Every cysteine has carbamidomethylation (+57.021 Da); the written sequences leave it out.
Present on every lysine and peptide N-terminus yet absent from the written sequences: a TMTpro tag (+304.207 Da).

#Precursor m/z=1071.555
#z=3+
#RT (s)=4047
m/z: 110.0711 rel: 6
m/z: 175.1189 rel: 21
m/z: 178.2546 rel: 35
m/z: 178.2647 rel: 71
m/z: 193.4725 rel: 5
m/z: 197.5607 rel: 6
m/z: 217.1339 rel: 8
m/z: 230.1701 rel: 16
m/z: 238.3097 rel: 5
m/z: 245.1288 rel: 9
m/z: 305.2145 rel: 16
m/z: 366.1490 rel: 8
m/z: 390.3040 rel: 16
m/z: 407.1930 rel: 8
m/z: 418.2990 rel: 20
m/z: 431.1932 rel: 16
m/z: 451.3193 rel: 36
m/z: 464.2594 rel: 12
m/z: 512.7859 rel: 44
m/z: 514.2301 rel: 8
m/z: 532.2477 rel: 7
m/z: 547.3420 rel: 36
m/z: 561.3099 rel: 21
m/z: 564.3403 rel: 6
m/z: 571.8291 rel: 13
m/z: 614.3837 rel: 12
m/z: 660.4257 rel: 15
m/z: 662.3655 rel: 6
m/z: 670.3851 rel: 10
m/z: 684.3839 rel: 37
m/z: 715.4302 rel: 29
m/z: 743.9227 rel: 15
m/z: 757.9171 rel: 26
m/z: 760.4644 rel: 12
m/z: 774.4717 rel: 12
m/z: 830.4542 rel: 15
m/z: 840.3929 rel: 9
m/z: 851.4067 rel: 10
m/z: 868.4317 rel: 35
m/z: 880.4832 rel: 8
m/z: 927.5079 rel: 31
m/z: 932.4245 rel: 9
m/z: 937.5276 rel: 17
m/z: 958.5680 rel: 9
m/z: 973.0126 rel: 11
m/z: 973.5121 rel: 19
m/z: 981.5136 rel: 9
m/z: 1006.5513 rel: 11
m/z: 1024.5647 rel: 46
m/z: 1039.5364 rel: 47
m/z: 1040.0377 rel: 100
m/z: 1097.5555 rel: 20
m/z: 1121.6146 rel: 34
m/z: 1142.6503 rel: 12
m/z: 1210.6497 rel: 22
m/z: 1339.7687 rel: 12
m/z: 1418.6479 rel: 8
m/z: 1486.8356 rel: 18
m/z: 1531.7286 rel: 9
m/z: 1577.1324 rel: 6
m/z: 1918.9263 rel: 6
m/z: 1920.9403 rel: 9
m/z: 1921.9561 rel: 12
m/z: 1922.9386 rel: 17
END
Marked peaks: 451.3193 y1, 614.3837 y2, 715.4302 y3, 830.4542 y4, 927.5079 y5, 464.2594 y5²⁺, 1024.5647 y6, 512.7859 y6²⁺, 1121.6146 y7, 561.3099 y7²⁺, 760.4644 b4, 958.5680 b6, 1142.6503 b8, 571.8291 b8²⁺, 684.3839 b10²⁺, 757.9171 b11²⁺, 973.0126 b15²⁺, 1006.5513 y6-H2O, 407.1930 internal PPPD, 431.1932 internal PFAD, 305.2145 whole tag, 973.5121 b15²⁺ 13C
Candidate sequences: {"VRAEPTPSPQFPFADM(+15.99)PPPDTYK": "99%"}
Formula: C135[13C]14H224N30[15N]4O42S; Calculated mass: 3211.6509 Da; Matched intensity: 39%; Bond coverage: 13 of 22; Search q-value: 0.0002; Protein's organism: Mus musculus; Residues the ladder does not order: V1-E4, P5-T6, P7-S8, P9-Q10, P12-D15

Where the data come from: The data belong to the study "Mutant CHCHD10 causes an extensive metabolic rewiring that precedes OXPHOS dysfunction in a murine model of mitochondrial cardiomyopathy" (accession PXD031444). This sample is of Mus musculus origin. Sample details: material: heart. The digestion used trypsin. The measurements used Orbitrap Fusion Lumos as the mass spectrometer and HCD for fragmentation.